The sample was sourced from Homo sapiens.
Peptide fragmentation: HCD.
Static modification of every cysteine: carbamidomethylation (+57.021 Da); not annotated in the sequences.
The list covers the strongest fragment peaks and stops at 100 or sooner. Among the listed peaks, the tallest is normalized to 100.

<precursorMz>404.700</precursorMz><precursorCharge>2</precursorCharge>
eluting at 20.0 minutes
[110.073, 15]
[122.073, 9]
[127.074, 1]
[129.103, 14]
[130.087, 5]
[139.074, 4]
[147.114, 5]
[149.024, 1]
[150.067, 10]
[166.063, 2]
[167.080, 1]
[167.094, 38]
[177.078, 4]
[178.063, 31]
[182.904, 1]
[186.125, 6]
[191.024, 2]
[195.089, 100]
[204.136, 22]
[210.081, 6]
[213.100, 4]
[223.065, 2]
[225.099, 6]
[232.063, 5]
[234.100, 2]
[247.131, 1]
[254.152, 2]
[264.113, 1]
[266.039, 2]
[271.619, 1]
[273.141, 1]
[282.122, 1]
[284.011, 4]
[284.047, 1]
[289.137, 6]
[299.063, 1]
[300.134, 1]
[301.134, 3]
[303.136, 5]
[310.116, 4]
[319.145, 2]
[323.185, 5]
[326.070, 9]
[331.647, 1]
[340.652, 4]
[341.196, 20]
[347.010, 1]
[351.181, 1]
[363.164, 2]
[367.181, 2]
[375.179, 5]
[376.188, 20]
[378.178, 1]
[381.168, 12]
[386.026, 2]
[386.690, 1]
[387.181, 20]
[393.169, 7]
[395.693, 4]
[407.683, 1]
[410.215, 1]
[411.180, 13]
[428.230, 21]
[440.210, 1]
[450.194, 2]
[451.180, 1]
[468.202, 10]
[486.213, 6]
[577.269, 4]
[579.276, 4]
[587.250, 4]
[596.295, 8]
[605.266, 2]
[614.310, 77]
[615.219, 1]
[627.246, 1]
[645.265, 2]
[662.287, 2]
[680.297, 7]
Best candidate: GHWSHGK
Conf.: 0.99
Modified residues: none; Molecular formula: C36H49N13O9; Theoretical neutral mass: 807.3776 Da; Protein: Kelch domain-containing protein 9 (KLHDC9, Q8NEP7); Observed mass: 807.385 Da; Order not fixed by the main ion series: none
Peak labels: 147.11 -> y1, 204.14 -> y2, 341.20 -> y3, 428.23 -> y4, 614.31 -> y5, 376.19 -> y6²⁺, 195.09 -> b2, 381.17 -> b3, 468.20 -> b4, 605.27 -> b5, 303.14 -> b5²⁺, 662.29 -> b6, 331.65 -> b6²⁺, 129.10 -> y1-H2O, 130.09 -> y1-NH3, 186.13 -> y2-H2O, 323.19 -> y3-H2O, 410.22 -> y4-H2O, 596.30 -> y5-H2O, 367.18 -> y6-H2O²⁺, 177.08 -> b2-H2O, 363.16 -> b3-H2O, 450.19 -> b4-H2O, 587.25 -> b5-H2O, 167.09 -> a2, 440.21 -> a4, 577.27 -> a5, 395.69 -> p-H2O²⁺, 225.10 -> int(SH), 264.11 -> int(SHG-H2O), 282.12 -> int(SHG), 393.17 -> int(HWS-H2O), 411.18 -> int(HWS), 110.07 -> H immonium